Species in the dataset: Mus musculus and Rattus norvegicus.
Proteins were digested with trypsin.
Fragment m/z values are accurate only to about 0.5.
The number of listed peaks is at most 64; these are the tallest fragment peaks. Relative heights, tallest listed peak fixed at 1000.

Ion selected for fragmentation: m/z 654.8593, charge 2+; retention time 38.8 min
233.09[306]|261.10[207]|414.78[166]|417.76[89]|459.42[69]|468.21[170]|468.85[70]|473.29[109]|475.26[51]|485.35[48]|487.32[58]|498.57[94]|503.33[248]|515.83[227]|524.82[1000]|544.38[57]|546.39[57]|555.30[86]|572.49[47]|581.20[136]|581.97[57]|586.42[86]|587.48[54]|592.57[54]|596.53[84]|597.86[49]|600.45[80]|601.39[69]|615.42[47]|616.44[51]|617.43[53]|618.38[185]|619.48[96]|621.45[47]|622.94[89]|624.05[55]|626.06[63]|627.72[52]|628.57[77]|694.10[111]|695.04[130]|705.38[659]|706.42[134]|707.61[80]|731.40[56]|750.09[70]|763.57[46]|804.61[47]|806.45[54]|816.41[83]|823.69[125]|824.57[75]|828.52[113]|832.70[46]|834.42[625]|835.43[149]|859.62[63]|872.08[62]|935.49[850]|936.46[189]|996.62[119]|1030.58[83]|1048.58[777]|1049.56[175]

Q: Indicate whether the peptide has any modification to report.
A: No.

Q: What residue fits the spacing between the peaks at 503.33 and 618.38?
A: Subtraction gives 115.05, which matches the residue mass of aspartate (D) (115.03).

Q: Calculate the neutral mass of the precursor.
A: By the relation M = (m/z − 1.00728) × 2, M is 1307.704 Da.

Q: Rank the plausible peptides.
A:
#1 FILTESDTVKR (prob. 99%)

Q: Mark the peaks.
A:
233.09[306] [a2]|261.10[207] [b2]|414.78[166] [unassigned]|417.76[89] [y7++]|459.42[69] [unassigned]|468.21[170] [y8++]|468.85[70] [unassigned]|473.29[109] [unassigned]|475.26[51] [b4]|485.35[48] [y4-H2O]|487.32[58] [unassigned]|498.57[94] [unassigned]|503.33[248] [y4]|515.83[227] [y9-H2O++]|524.82[1000] [y9++]|544.38[57] [unassigned]|546.39[57] [unassigned]|555.30[86] [unassigned]|572.49[47] [unassigned]|581.20[136] [unassigned]|581.97[57] [unassigned]|586.42[86] [b5-H2O]|587.48[54] [unassigned]|592.57[54] [unassigned]|596.53[84] [unassigned]|597.86[49] [unassigned]|600.45[80] [y5-H2O]|601.39[69] [unassigned]|615.42[47] [unassigned]|616.44[51] [unassigned]|617.43[53] [unassigned]|618.38[185] [y5]|619.48[96] [y5 iso1]|621.45[47] [unassigned]|622.94[89] [unassigned]|624.05[55] [unassigned]|626.06[63] [unassigned]|627.72[52] [unassigned]|628.57[77] [unassigned]|694.10[111] [unassigned]|695.04[130] [unassigned]|705.38[659] [y6]|706.42[134] [y6 iso1]|707.61[80] [unassigned]|731.40[56] [unassigned]|750.09[70] [unassigned]|763.57[46] [unassigned]|804.61[47] [unassigned]|806.45[54] [b7]|816.41[83] [y7-H2O]|823.69[125] [unassigned]|824.57[75] [unassigned]|828.52[113] [unassigned]|832.70[46] [unassigned]|834.42[625] [y7]|835.43[149] [y7 iso1]|859.62[63] [unassigned]|872.08[62] [unassigned]|935.49[850] [y8]|936.46[189] [y8 iso1]|996.62[119] [unassigned]|1030.58[83] [y9-H2O]|1048.58[777] [y9]|1049.56[175] [y9 iso1]

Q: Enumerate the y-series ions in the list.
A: y4, y5, y6, y7, y8 and y9.

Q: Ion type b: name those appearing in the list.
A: b2, b4 and b7.